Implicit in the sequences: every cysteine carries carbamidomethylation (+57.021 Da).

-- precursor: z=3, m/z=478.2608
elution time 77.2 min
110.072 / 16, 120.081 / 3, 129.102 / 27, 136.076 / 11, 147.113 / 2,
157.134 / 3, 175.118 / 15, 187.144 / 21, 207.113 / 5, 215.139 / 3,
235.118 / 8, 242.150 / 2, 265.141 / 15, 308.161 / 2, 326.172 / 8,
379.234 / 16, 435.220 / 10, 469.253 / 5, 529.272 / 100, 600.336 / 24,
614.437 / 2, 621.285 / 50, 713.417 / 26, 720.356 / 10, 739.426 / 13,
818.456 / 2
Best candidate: KGETLALVGESGSGK [0.90]
Mods: none | Precursor error: +2.5 ppm | Explained intensity: 37% | Cleavages seen: 5 of 14 | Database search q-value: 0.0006 | Measured neutral mass: 1431.761 Da
Labelled peaks:
147.11  y(1)
435.22  y(5)
621.29  y(7)
720.36  y(8)
600.34  b(6)
713.42  b(7)
129.10  y(1)-H2O

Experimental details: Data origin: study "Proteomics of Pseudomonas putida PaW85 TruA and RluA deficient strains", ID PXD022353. Derived from Pseudomonas putida KT2440. The digest was prepared with trypsin. Which instrument? LTQ Orbitrap XL.